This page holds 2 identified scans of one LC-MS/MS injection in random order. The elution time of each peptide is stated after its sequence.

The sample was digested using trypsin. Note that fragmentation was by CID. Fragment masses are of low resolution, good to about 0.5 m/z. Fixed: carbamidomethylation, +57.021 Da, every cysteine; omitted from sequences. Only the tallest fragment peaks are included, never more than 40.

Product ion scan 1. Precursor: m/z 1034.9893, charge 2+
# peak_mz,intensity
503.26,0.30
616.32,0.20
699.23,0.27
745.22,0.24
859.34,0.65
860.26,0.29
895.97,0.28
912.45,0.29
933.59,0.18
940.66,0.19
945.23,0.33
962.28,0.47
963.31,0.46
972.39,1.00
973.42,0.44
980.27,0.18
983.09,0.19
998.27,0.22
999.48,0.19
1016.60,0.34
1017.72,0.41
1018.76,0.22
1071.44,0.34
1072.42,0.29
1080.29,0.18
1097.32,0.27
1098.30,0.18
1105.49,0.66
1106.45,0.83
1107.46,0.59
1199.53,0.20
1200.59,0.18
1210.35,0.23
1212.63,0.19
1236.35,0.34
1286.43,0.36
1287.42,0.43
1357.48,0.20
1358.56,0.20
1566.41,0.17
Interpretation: MFGCTDASQVLNELQEVK, 99%
Peak assignments: [(972.39, "y8"), (859.34, "y7"), (973.42, "y8 M+1"), (1286.43, "y11"), (1071.44, "y9"), (503.26, "y4"), (1072.42, "y9 M+1"), (860.26, "y7 M+1"), (895.97, "y16(2+)"), (1097.32, "b10"), (745.22, "y6"), (1210.35, "b11"), (998.27, "b9"), (616.32, "y5"), (1199.53, "y10"), (1358.56, "y12 M+1"), (1357.48, "y12"), (1080.29, "b10-NH3"), (980.27, "b9-H2O"), (1200.59, "y10 M+1"), (1098.30, "b10 M+1")]
Eluted at 74.7 min

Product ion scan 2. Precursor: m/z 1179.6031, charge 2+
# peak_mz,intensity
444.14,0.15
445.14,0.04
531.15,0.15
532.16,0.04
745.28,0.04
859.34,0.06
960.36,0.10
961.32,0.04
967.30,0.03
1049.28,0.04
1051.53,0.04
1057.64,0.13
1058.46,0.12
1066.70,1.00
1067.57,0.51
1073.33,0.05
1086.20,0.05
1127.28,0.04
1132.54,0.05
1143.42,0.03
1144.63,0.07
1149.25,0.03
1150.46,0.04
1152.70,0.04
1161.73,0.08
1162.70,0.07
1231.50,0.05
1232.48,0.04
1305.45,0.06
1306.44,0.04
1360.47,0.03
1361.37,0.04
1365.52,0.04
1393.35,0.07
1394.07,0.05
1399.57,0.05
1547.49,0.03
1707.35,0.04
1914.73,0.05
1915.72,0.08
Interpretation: IIPTTGTGAWESALTNTLSPGDR, 98%
Peak assignments: [(1066.70, "y21(2+)"), (444.14, "y4"), (531.15, "y5"), (1057.64, "y21-H2O(2+)"), (960.36, "y9"), (1915.72, "y19-H2O"), (1144.63, "y11"), (859.34, "y8"), (1231.50, "y12"), (1073.33, "y10"), (961.32, "y9 M+1"), (1232.48, "y12 M+1"), (745.28, "y7"), (532.16, "y5 M+1"), (445.14, "y4 M+1"), (967.30, "y19(2+)"), (1360.47, "y13")]
Eluted at 72.1 min